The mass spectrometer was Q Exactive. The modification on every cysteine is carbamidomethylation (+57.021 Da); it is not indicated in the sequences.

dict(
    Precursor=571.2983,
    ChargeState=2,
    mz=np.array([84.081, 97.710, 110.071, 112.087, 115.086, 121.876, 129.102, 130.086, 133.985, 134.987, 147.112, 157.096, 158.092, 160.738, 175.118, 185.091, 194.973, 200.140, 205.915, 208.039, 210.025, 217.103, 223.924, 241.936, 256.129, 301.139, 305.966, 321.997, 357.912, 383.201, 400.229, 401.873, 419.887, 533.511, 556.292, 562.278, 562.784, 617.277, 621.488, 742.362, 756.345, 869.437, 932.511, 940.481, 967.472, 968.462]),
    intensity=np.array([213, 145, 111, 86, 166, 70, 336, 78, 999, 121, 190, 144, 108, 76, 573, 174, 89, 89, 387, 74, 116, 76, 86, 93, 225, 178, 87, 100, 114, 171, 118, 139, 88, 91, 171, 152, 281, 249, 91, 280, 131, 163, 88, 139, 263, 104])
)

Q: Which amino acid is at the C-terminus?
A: R (arginine).

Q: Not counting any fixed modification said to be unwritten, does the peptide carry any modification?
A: No modifications to list.

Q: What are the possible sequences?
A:
1. SPALRGCPQR (confidence 99%)

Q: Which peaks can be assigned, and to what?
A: y1 +R = 175.118, y3 +PQ = 400.229, y5 +GC = 617.277, b2 +SP = 185.091, b3 +A = 256.129, b7 = 742.362, b9 +PQ = 967.472, y1-NH3 = 158.092, y3-NH3 = 383.201, y7-NH3 = 869.437, y8-NH3 = 940.481, a2 = 157.096, parent-NH3^2+ = 562.784, Imm-R-NH3 = 112.087, b9 M+1 = 968.462

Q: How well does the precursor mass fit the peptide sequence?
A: Theoretical m/z 571.2984; mass error -0.1 ppm.

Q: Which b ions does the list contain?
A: b2, b3, b7 and b9.

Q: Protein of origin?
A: Small ribosomal subunit protein uS12cz/uS12cy (rps12-A, P62126), residues 21 to 30.

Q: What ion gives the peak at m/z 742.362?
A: At m/z 742.362 the ion is b7, which denotes the first 7 residues (SPALRGC), charge 1+.